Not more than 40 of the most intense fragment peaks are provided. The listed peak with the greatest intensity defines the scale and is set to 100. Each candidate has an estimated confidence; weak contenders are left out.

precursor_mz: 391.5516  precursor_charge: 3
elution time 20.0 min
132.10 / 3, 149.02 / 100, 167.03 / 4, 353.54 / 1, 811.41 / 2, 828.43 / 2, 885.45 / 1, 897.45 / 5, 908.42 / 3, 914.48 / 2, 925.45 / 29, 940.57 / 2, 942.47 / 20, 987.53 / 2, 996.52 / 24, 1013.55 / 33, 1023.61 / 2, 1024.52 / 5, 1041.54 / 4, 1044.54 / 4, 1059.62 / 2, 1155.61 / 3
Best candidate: KERERENVL (99%)
PTMs: none
Formula: C48H85N17O17
Calculated monoisotopic mass: 1171.6309 Da
Error: +1.7 ppm
Share of listed intensity explained: 41%
From protein: Ensconsin (MAP7, Q14244)
Protein positions: 296-304
Organism: Homo sapiens
Precursor neutral mass: 1171.633 Da
Residues whose order the peaks leave open: E2-E6
Interpreted peaks:
132.10 / 3 y1, 149.02 / 100 unknown, 167.03 / 4 unknown, 353.54 / 1 unknown, 811.41 / 2 b6-NH3, 828.43 / 2 b6, 885.45 / 1 unknown, 897.45 / 5 unknown, 908.42 / 3 unknown, 914.48 / 2 a7, 925.45 / 29 b7-NH3, 940.57 / 2 unknown, 942.47 / 20 b7, 987.53 / 2 unknown, 996.52 / 24 unknown, 1013.55 / 33 a8, 1023.61 / 2 unknown, 1024.52 / 5 b8-NH3, 1041.54 / 4 b8, 1044.54 / 4 y8, 1059.62 / 2 unknown, 1155.61 / 3 unknown

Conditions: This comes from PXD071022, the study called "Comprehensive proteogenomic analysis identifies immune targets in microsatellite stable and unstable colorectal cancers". Species sampled: Homo sapiens. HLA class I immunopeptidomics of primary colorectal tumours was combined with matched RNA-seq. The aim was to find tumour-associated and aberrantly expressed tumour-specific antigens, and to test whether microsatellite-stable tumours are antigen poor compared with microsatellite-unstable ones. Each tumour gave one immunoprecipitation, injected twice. Sample conditions: material: primary tumor tissue (large intestine); clinical group: colorectal adenocarcinoma; extract: HLA class I peptides (W6/32 immunoprecipitation). No protease was used to prepare these peptides. Run on Orbitrap Ascend.